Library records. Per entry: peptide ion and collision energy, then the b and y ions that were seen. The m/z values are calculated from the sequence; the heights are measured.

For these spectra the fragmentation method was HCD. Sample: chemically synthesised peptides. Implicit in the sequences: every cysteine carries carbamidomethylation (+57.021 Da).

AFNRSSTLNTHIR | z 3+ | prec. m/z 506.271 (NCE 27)
(1092.543,5%) "b10+";
(991.496,9%) "b9+";
(877.453,24%) "b8+";
(854.484,3%) "y7+";
(764.369,62%) "b7+";
(753.437,20%) "y6+";
(723.384,23%) "y12++";
(671.847,4%) "b12++";
(663.321,14%) "b6+";
(649.850,59%) "y11++";
(640.353,100%) "y5+";
(615.305,10%) "b11++";
(592.828,4%) "y10++";
(546.775,7%) "b10++";
(526.310,46%) "y4+";
(496.251,9%) "b9++";
(489.257,3%) "b4+";
(439.230,3%) "b8++";
(427.746,4%) "y7++";
(425.262,37%) "y3+";
(382.688,5%) "b7++";
(377.222,16%) "y6++";
(320.680,20%) "y5++";
(288.203,17%) "y2+";
(263.658,18%) "y4++";
(219.113,10%) "b2+";
(213.135,9%) "y3++";
(175.119,25%) "y1+"

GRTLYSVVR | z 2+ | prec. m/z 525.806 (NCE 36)
(876.494,27%) "b8+";
(837.483,68%) "y7+";
(777.425,60%) "b7+";
(736.435,40%) "y6+";
(678.357,43%) "b6+";
(623.351,75%) "y5+";
(591.325,10%) "b5+";
(497.296,5%) "y8++";
(460.288,37%) "y4+";
(438.751,1%) "b8++";
(428.262,4%) "b4+";
(389.216,1%) "b7++";
(373.256,6%) "y3+";
(339.682,4%) "b6++";
(315.178,5%) "b3+";
(274.187,8%) "y2+";
(214.130,19%) "b2+";
(175.119,100%) "y1+"

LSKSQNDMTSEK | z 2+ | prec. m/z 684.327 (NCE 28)
(1221.542,8%) "b11+";
(1167.531,8%) "y10+";
(1092.499,2%) "b10+";
(1039.436,89%) "y9+";
(1005.467,5%) "b9+";
(952.404,19%) "y8+";
(904.419,5%) "b8+";
(824.345,20%) "y7+";
(773.379,13%) "b7+";
(710.303,9%) "y6+";
(627.785,69%) "y11++";
(611.274,1%) "b11++";
(595.276,20%) "y5+";
(584.269,100%) "y10++";
(544.309,6%) "b5+";
(464.235,11%) "y4+";
(416.250,11%) "b4+";
(363.187,13%) "y3+";
(329.218,16%) "b3+";
(276.155,5%) "y2+";
(201.123,6%) "b2+";
(147.113,13%) "y1+"

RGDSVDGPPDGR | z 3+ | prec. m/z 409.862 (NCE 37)
(713.321,5%) "y7+";
(687.306,27%) "b7+";
(630.284,30%) "b6+";
(598.294,17%) "y6+";
(541.273,10%) "y5+";
(515.257,20%) "b5+";
(444.220,81%) "y4+";
(416.189,52%) "b4+";
(347.167,23%) "y3+";
(329.157,40%) "b3+";
(271.140,12%) "y5++";
(232.140,100%) "y2+";
(222.614,6%) "y4++";
(214.130,4%) "b2+";
(175.119,11%) "y1+"

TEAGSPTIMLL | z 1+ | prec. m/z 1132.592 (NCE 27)
(1001.497,43%) "b10+";
(888.413,57%) "b9+";
(757.373,35%) "b8+";
(687.411,100%) "y6+";
(644.289,16%) "b7+";
(446.188,22%) "b5+"

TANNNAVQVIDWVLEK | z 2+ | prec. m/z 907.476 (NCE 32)
(1527.817,9%) "y13+";
(1413.774,19%) "y12+";
(1299.731,43%) "y11+";
(1228.694,87%) "y10+";
(1129.625,100%) "y9+";
(1025.537,6%) "b10+";
(1001.567,73%) "y8+";
(912.453,12%) "b9+";
(902.498,76%) "y7+";
(789.414,78%) "y6+";
(685.326,11%) "b7+";
(674.387,81%) "y5+";
(586.258,36%) "b6+";
(515.221,13%) "b5+";
(488.308,61%) "y4+";
(401.178,41%) "b4+";
(389.239,95%) "y3+";
(287.135,17%) "b3+";
(276.155,36%) "y2+";
(173.092,32%) "b2+";
(147.113,33%) "y1+"

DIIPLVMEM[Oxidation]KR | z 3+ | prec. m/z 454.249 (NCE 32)
(922.485,26%) "y7+";
(809.401,61%) "y6+";
(710.332,44%) "y5+";
(579.292,18%) "y4+";
(566.815,15%) "y9++";
(510.272,100%) "y8++";
(461.746,12%) "y7++";
(405.204,19%) "y6++";
(229.118,56%) "b2+";
(175.119,34%) "y1+"

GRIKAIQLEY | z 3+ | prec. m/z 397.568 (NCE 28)
(767.489,7%) "b7+";
(639.430,7%) "b6+";
(526.346,5%) "b5+";
(505.311,7%) "b9++";
(455.309,3%) "b4+";
(440.790,12%) "b8++";
(384.248,11%) "b7++";
(327.214,2%) "b3+";
(320.219,5%) "b6++";
(263.677,2%) "b5++";
(214.130,2%) "b2+";
(182.081,100%) "y1+"

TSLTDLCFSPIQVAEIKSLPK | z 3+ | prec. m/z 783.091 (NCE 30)
(1556.905,14%) "y14+";
(1409.836,27%) "y13+";
(1322.804,54%) "y12+";
(1112.667,31%) "y10+";
(1080.093,12%) "y19++";
(1023.551,55%) "y18++";
(984.609,38%) "y9+";
(973.027,46%) "y17++";
(915.513,34%) "y16++";
(885.540,44%) "y8+";
(858.971,100%) "y15++";
(814.503,17%) "y7+";
(778.956,48%) "y14++";
(705.422,60%) "y13++";
(685.461,15%) "y6+";
(661.906,59%) "y12++";
(631.330,8%) "b6+";
(572.377,16%) "y5+";
(556.837,9%) "y10++";
(518.246,17%) "b5+";
(444.282,13%) "y4+";
(403.219,13%) "b4+";
(357.250,9%) "y3+";
(302.171,16%) "b3+";
(244.166,66%) "y2+";
(189.087,34%) "b2+";
(147.113,13%) "y1+"

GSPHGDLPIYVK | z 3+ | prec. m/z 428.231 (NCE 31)
(904.514,16%) "y8+";
(874.442,2%) "b9+";
(732.465,3%) "y6+";
(664.305,51%) "b7+";
(619.381,70%) "y5+";
(569.816,18%) "y10++";
(551.221,37%) "b6+";
(522.329,51%) "y4+";
(521.290,37%) "y9++";
(436.194,3%) "b5+";
(409.245,83%) "y3+";
(381.182,22%) "b8++";
(379.172,4%) "b4+";
(332.656,4%) "b7++";
(310.194,100%) "y5++";
(276.114,3%) "b6++";
(246.181,37%) "y2+";
(242.114,2%) "b3+";
(147.113,48%) "y1+";
(145.061,24%) "b2+"

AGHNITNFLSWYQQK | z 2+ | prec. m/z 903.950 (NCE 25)
(1532.728,16%) "b13+";
(1314.648,65%) "y10+";
(968.495,30%) "b9+";
(952.489,22%) "y7+";
(855.411,30%) "b8+";
(839.920,100%) "y13++";
(839.405,20%) "y6+";
(752.373,24%) "y5+";
(594.299,17%) "b6+";
(566.293,75%) "y4+";
(493.252,51%) "b5+";
(403.230,19%) "y3+";
(380.168,15%) "b4+";
(275.171,21%) "y2+";
(266.125,17%) "b3+";
(147.113,21%) "y1+"

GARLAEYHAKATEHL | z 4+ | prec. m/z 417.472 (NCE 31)
(906.479,3%) "y8+";
(898.453,4%) "b8+";
(769.420,37%) "y7+";
(761.394,37%) "b7+";
(699.860,7%) "b13++";
(698.383,22%) "y6+";
(635.315,19%) "y11++";
(599.796,29%) "y10++";
(598.331,100%) "b6+";
(584.815,4%) "b11++";
(570.288,26%) "y5+";
(549.296,10%) "b10++";
(537.286,25%) "y14+++";
(535.275,43%) "y9++";
(513.607,25%) "y13+++";
(512.595,42%) "b14+++";
(499.251,27%) "y4+";
(485.249,19%) "b9++";
(469.288,68%) "b5+";
(453.743,87%) "y8++";
(449.730,26%) "b8++";
(423.879,4%) "y11+++";
(398.251,38%) "b4+";
(398.203,12%) "y3+";
(390.212,7%) "b11+++";
(385.214,21%) "y7++";
(357.186,28%) "y9+++";
(349.695,4%) "y6++";
(302.831,16%) "y8+++";
(299.669,4%) "b6++";
(285.167,81%) "b3+";
(269.161,57%) "y2+";
(235.148,7%) "b5++";
(143.087,9%) "b3++";
(132.102,35%) "y1+";
(129.066,10%) "b2+"

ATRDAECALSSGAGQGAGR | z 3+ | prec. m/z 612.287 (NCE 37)
(988.452,10%) "b9+";
(960.486,25%) "y11+";
(875.368,62%) "b8+";
(847.402,100%) "y10+";
(804.331,17%) "b7+";
(760.370,38%) "y9+";
(673.338,35%) "y8+";
(644.300,23%) "b6+";
(616.316,25%) "y7+";
(545.279,43%) "y6+";
(538.245,6%) "b10++";
(515.257,6%) "b5+";
(438.187,14%) "b8++";
(402.669,13%) "b7++";
(360.199,20%) "y4+";
(303.178,9%) "y3+";
(232.140,6%) "y2+";
(175.119,20%) "y1+"